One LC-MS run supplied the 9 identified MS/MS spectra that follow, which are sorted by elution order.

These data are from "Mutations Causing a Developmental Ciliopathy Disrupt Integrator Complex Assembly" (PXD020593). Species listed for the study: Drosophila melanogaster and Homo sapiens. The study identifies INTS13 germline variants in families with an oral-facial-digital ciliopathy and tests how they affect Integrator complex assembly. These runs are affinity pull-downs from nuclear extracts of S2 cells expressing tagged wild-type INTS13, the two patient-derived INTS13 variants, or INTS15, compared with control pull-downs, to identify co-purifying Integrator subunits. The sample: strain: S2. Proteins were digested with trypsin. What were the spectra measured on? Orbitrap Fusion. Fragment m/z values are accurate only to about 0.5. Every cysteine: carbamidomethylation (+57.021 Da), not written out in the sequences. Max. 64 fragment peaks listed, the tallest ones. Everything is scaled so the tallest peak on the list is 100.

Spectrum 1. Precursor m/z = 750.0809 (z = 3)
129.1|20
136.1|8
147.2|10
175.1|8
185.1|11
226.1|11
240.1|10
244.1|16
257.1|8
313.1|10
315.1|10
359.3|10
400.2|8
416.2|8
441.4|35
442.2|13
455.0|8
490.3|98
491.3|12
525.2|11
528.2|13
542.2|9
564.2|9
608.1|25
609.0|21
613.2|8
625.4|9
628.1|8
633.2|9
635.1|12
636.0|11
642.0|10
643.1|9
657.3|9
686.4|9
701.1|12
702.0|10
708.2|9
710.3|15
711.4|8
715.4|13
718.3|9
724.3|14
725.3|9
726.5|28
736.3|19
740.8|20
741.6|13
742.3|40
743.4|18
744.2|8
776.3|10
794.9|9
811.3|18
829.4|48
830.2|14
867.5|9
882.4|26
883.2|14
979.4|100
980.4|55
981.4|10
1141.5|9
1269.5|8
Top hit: KQLTATVSPSQQPPQLQTAPK
Conf.: confident, 99%
Matched peaks:
m/z 129.1: b2++ or y1-H2O
m/z 147.2: y1
m/z 226.1: y2-H2O
m/z 244.1: y2
m/z 257.1: b2
m/z 315.1: y3
m/z 416.2: y4
m/z 490.3: y9++
m/z 525.2: b5-NH3
m/z 542.2: b5
m/z 635.1: b12++
m/z 657.3: y6
m/z 710.3: y13++
m/z 742.3: b7
m/z 743.4: b7 13C
m/z 811.3: b8-H2O
m/z 829.4: b8
m/z 830.2: b8 13C
m/z 882.4: y8
m/z 883.2: y8 13C
m/z 979.4: y9
m/z 980.4: y9 13C
m/z 1141.5: b11
m/z 1269.5: b12

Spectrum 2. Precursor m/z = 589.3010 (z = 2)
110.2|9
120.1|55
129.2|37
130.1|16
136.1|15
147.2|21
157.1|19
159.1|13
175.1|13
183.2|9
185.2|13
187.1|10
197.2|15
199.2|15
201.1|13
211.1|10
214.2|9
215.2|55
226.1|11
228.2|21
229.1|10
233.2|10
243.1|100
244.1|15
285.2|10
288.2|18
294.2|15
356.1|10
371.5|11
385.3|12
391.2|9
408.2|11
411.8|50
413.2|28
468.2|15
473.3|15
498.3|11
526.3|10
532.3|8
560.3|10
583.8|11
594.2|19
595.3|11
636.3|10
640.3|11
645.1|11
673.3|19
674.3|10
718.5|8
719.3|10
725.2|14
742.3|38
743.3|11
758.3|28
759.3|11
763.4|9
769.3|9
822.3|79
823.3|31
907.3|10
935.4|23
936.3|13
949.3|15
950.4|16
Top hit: LELPMSVM(ox)NK
Conf.: confident, 98%
Matched peaks:
m/z 129.2: y1-H2O
m/z 147.2: y1
m/z 215.2: a2
m/z 243.1: b2
m/z 356.1: b3
m/z 408.2: y3
m/z 411.8: y7++
m/z 468.2: y8++
m/z 594.2: y5
m/z 725.2: y6
m/z 822.3: y7
m/z 823.3: y7 13C
m/z 935.4: y8
m/z 936.3: y8 13C

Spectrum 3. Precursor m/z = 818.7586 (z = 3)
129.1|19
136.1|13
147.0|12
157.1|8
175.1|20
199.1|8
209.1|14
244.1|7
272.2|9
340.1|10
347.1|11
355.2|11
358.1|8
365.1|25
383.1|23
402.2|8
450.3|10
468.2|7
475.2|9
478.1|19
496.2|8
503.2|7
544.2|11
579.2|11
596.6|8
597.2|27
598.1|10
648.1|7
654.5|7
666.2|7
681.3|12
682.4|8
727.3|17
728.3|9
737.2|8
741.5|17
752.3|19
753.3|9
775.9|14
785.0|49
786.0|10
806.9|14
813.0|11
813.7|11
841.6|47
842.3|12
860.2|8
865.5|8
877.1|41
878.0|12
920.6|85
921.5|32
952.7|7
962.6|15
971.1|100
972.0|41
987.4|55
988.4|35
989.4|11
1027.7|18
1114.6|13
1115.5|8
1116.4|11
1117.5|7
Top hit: EPSSLTSALSSSDAQQIAHQLKR
Conf.: confident, 99%
Matched peaks:
m/z 157.1: y1-H2O
m/z 175.1: y1
m/z 199.1: a2
m/z 209.1: b2-H2O or y3++
m/z 383.1: b4-H2O
m/z 496.2: b5-H2O
m/z 544.2: y4
m/z 597.2: b6-H2O or y10++
m/z 654.5: y11++
m/z 681.3: y5
m/z 741.5: y13++
m/z 752.3: y6
m/z 753.3: y6 13C
m/z 775.9: y22+++ or y14-H2O++
m/z 785.0: y14++
m/z 813.0: parent-H2O+++
m/z 841.6: y15++
m/z 865.5: y7
m/z 877.1: y16++
m/z 920.6: y17++
m/z 971.1: y18++
m/z 1027.7: y19++
m/z 1114.6: y21++

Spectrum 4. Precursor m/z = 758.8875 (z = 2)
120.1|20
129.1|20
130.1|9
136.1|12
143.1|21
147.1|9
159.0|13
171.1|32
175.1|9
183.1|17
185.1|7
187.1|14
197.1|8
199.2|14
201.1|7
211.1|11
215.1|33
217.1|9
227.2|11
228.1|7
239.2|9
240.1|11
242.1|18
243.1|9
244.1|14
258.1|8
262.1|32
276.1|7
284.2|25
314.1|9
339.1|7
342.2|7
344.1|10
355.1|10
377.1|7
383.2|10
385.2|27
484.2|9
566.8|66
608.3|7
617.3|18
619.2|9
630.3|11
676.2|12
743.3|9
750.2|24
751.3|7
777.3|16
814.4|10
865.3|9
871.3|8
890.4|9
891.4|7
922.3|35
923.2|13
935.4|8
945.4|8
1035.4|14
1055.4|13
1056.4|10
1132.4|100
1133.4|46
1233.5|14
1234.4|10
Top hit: AVITPLGDMLEDSR
Conf.: confident, 99%
Matched peaks:
m/z 143.1: a2
m/z 171.1: b2
m/z 175.1: y1
m/z 244.1: y2-H2O
m/z 262.1: y2
m/z 284.2: b3
m/z 377.1: y3
m/z 385.2: b4
m/z 566.8: y10++
m/z 608.3: y11-H2O++
m/z 617.3: y11++
m/z 619.2: y5
m/z 750.2: y6
m/z 751.3: y6 13C
m/z 865.3: y7
m/z 922.3: y8
m/z 923.2: y8 13C
m/z 1035.4: y9
m/z 1132.4: y10
m/z 1133.4: y10 13C
m/z 1233.5: y11
m/z 1234.4: y11 13C

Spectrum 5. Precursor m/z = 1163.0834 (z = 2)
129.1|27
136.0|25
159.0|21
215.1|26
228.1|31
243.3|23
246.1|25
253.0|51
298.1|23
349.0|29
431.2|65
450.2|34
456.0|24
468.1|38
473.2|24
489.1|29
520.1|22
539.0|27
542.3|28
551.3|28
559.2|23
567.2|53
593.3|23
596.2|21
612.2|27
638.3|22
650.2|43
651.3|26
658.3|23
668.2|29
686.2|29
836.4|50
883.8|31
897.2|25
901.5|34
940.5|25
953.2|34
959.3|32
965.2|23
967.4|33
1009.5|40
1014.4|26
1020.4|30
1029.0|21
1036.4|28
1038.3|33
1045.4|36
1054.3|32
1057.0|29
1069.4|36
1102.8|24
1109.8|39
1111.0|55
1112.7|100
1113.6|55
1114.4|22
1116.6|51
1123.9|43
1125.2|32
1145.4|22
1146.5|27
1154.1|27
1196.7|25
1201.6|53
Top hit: HDNTVTWLASWIENVQGQVK
Conf.: confident, 99%
Matched peaks:
m/z 129.1: y1-H2O
m/z 159.0: immonium W
m/z 228.1: y2-H2O
m/z 246.1: y2
m/z 253.0: b2
m/z 349.0: b3-H2O
m/z 431.2: y4
m/z 468.1: b4
m/z 542.3: y5-NH3
m/z 559.2: y5
m/z 567.2: b5
m/z 650.2: b6-H2O
m/z 658.3: y6
m/z 668.2: b6
m/z 901.5: y8
m/z 967.4: b8
m/z 1014.4: y9
m/z 1020.4: b9-H2O
m/z 1038.3: b9
m/z 1154.1: parent-H2O++

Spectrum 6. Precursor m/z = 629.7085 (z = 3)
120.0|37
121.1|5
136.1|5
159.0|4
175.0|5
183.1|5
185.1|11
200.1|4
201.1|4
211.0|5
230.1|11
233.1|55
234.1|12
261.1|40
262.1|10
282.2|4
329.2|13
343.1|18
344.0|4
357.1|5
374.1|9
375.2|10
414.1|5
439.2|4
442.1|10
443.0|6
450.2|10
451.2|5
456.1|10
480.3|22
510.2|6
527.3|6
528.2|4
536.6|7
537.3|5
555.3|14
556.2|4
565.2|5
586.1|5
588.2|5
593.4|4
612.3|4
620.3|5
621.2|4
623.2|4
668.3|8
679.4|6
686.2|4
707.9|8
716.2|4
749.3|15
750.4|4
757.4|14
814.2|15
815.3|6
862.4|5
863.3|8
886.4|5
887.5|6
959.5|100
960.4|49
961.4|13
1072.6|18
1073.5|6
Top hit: IFLVDNLLPIAIDKFR
Conf.: confident, 99%
Matched peaks:
m/z 120.0: immonium F
m/z 175.0: y1
m/z 233.1: a2
m/z 261.1: b2
m/z 374.1: b3
m/z 375.2: y6++
m/z 450.2: y3
m/z 480.3: y8++
m/z 565.2: y4
m/z 588.2: b5
m/z 593.4: y10++
m/z 707.9: y12++
m/z 749.3: y6
m/z 750.4: y6 13C
m/z 757.4: y13++
m/z 814.2: y14++
m/z 862.4: y7
m/z 887.5: y15++
m/z 959.5: y8
m/z 960.4: y8 13C
m/z 1072.6: y9
m/z 1073.5: y9 13C

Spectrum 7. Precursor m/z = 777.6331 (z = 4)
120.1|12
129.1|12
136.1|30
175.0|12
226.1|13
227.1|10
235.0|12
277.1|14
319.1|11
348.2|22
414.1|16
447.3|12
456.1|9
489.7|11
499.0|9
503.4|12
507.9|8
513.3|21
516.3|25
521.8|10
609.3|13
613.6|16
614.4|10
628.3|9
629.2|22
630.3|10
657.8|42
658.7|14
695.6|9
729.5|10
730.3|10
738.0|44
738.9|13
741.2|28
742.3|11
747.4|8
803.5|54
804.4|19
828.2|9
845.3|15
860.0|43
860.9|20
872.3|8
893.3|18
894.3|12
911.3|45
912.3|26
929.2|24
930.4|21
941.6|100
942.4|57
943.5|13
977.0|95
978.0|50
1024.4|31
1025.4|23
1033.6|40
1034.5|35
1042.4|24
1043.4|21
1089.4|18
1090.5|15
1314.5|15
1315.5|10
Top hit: FEHVDISTIIAYLMCPKDESEINNIR
Conf.: confident, 99%
Matched peaks:
m/z 120.1: immonium F
m/z 136.1: immonium Y
m/z 175.0: y1
m/z 277.1: b2
m/z 414.1: b3
m/z 513.3: b4
m/z 516.3: y4
m/z 521.8: b9++
m/z 609.3: y10++
m/z 628.3: b5
m/z 629.2: y5
m/z 630.3: y5 13C
m/z 657.8: y11++
m/z 738.0: y12++
m/z 741.2: b6
m/z 742.3: b6 13C
m/z 803.5: y13++
m/z 828.2: b7
m/z 845.3: y7
m/z 860.0: y14++
m/z 911.3: b8-H2O
m/z 912.3: b8-H2O 13C
m/z 929.2: b8
m/z 941.6: y15++
m/z 977.0: y16++
m/z 1024.4: b9-H2O or y17-H2O++
m/z 1033.6: y17++
m/z 1042.4: b9
m/z 1089.4: y9
m/z 1090.5: y9 13C
m/z 1314.5: y11
m/z 1315.5: y11 13C

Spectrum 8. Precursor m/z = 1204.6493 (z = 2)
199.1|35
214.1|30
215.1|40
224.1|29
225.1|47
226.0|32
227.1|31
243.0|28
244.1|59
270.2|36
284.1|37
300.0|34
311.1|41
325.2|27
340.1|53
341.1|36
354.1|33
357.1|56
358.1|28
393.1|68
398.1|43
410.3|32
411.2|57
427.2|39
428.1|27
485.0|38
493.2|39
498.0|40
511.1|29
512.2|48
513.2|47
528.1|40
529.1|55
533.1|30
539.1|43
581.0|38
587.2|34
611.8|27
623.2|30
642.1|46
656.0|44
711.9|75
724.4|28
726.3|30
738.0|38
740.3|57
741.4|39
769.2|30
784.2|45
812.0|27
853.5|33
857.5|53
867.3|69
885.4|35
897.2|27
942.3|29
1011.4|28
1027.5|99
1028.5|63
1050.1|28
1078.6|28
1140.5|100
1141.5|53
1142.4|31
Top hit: QIDATPADMLLVICPNVSILPK
Conf.: probable, 90%
Matched peaks:
m/z 214.1: a2
m/z 224.1: b2-H2O
m/z 225.1: b2-NH3
m/z 244.1: y2
m/z 357.1: y3 or b3
m/z 428.1: b4
m/z 511.1: b5-H2O
m/z 512.2: b5-NH3
m/z 529.1: b5
m/z 724.4: y13-H2O++
m/z 867.3: y8
m/z 1027.5: y9
m/z 1028.5: y9 13C
m/z 1140.5: y10
m/z 1141.5: y10 13C

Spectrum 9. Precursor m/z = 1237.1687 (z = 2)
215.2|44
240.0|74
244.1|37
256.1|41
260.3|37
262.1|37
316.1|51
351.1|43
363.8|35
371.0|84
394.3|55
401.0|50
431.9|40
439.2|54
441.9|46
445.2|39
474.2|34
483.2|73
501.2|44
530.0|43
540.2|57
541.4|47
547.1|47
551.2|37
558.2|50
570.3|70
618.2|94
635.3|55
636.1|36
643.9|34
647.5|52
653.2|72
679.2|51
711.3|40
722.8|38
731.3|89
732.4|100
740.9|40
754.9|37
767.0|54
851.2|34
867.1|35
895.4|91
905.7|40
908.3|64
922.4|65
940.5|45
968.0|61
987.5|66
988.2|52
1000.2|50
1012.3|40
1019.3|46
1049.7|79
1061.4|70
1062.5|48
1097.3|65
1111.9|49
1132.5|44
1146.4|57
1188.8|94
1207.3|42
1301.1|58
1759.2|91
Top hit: TLTEILLETTNEEIAAIAGETLK
Conf.: probable, 90%
Matched peaks:
m/z 215.2: b2
m/z 260.3: y2
m/z 316.1: b3
m/z 445.2: b4
m/z 547.1: y5
m/z 558.2: b5
m/z 618.2: y6
m/z 731.3: y7